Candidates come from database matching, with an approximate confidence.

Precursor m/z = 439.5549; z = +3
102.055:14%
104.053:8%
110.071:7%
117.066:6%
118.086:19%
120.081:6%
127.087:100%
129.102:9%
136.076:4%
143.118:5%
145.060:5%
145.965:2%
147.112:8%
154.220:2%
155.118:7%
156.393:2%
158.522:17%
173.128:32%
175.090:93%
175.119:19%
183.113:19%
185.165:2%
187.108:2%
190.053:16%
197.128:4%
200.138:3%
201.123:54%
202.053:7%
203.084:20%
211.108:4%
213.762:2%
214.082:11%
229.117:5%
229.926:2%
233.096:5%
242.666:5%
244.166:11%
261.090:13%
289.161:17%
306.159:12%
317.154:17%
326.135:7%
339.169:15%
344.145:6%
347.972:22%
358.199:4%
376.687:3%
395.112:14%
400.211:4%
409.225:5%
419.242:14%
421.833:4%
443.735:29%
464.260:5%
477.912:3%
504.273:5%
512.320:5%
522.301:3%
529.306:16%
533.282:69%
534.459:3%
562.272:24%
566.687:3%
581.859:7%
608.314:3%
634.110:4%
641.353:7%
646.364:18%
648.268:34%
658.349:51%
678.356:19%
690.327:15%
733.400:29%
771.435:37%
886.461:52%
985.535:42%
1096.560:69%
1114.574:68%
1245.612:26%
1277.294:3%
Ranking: {"AMEVDIEERPK": "confident, 99%"}
Modified residues: none | Monoisotopic mass: 1315.6442 Da | Precursor mass error: -1.0 ppm | Explained intensity: 42% | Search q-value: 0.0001 | Taxon: Homo sapiens | Measured neutral mass: 1315.643 Da | Residues the ladder does not order: E8-R9
Assignments: imm(E) (102.055); imm(M) (104.053); y1-H2O (129.102); y1 (147.112); a2 (175.090); b2 (203.084); y2 (244.166); internal EVD-H2O (326.135); internal EVD (344.145); y7(2+) (443.735); y4 (529.306); y5 (658.349); y6 (771.435); y7 (886.461); y8 (985.535); y9-H2O (1096.560); y9 (1114.574); y10 (1245.612)

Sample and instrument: The biological source of the sample is Homo sapiens. Sample details: strain: HCT116; material: cells; treatment: DSP crosslinking; extract: immunoprecipitation, on-bead tryptic digest. The proteins were cleaved with trypsin. Spectrometer: Q Exactive Plus. Processing: isotope clusters collapsed and converted to charge 1; other peaks left as measured.